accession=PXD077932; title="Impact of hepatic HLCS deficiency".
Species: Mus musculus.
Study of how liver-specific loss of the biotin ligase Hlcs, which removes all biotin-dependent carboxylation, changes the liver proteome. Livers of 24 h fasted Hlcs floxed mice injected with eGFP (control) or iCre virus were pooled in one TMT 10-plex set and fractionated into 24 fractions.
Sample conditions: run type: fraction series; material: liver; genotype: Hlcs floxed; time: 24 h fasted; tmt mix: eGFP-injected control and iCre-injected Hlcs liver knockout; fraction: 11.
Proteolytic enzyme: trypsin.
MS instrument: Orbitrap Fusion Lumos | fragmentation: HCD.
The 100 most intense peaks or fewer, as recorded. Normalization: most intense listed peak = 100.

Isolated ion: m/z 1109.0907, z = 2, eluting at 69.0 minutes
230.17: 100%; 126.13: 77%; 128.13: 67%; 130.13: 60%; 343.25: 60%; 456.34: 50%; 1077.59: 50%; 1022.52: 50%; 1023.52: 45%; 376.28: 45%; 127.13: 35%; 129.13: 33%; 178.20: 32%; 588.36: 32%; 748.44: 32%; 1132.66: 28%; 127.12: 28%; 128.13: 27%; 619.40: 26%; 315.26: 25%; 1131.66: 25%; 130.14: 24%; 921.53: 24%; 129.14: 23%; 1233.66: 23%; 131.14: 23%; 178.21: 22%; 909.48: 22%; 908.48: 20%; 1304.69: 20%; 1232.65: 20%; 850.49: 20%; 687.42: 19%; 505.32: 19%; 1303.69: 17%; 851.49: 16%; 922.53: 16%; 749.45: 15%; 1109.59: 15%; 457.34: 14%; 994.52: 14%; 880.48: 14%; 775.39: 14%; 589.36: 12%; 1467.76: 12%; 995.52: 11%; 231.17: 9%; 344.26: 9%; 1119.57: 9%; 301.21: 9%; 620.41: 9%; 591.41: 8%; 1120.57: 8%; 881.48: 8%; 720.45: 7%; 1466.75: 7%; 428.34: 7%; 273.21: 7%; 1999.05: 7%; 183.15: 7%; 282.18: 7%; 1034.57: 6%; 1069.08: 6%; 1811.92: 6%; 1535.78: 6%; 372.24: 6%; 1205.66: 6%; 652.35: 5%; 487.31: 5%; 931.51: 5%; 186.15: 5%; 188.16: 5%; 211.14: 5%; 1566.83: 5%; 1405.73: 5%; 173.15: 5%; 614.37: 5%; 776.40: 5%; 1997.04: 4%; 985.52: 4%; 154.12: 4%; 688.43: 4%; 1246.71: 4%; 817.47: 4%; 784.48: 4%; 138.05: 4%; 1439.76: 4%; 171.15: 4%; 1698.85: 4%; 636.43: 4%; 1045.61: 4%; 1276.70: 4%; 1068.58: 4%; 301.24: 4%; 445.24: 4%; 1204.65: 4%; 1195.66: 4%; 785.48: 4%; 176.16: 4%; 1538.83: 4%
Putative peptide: [TMT6plex]-LLYEC[Carbamidomethyl]NPIAYVM[Oxidation]EK[TMT6plex]
Reliability: 99%
Modifications: a TMT 6/10/11-plex tag on the N-terminus, carbamidomethylation on C5, oxidation on M12 and a TMT 6/10/11-plex tag on K14
Molecular formula: C95[13C]8H163N19[15N]2O28S2
Calculated mass: 2216.1627 Da
Precursor mass error: +1.9 ppm
Intensity explained: 82%
Cleavages seen: 13 of 13
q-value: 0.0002
Order taken from the database: none
Ion assignments: y1 at 376.28, y2 at 505.32, y3 at 652.35, y6 at 985.52, y8 at 1195.66, b1 at 343.25, b2 at 456.34, b3 at 619.40, b4 at 748.44, b5 at 908.48, b6 at 1022.52, b7 at 1119.57, b8 at 1232.65, b9 at 1303.69, b10 at 1466.75, y2-H2O at 487.31, y3-CH4SO at 588.36, y4-CH4SO at 687.42, y5-CH4SO at 850.49, y6-CH4SO at 921.53, y8-CH4SO at 1131.66, y10-CH4SO at 1405.73, a1 at 315.26, a2 at 428.34, a3 at 591.41, a4 at 720.45, a5 at 880.48, a6 at 994.52, a8 at 1204.65, PIA internal at 282.18, PIAY internal at 445.24, cleaved tag at 230.17, reporter ion at 126.13, reporter ion at 127.12, reporter ion at 127.13, reporter ion at 128.13, reporter ion at 128.13, reporter ion at 129.13, reporter ion at 129.14, reporter ion at 130.13, reporter ion at 130.14, reporter ion at 131.14, cleaved tag isotope at 231.17, b1 isotope at 344.26, b2 isotope at 457.34, y3-CH4SO isotope at 589.36, b3 isotope at 620.41, y4-CH4SO isotope at 688.43, b4 isotope at 749.45, y5-CH4SO isotope at 851.49, a5 isotope at 881.48, b5 isotope at 909.48, y6-CH4SO isotope at 922.53, a6 isotope at 995.52, b6 isotope at 1023.52, b7 isotope at 1120.57, y8-CH4SO isotope at 1132.66, a8 isotope at 1205.66, b8 isotope at 1233.66, b9 isotope at 1304.69, b10 isotope at 1467.76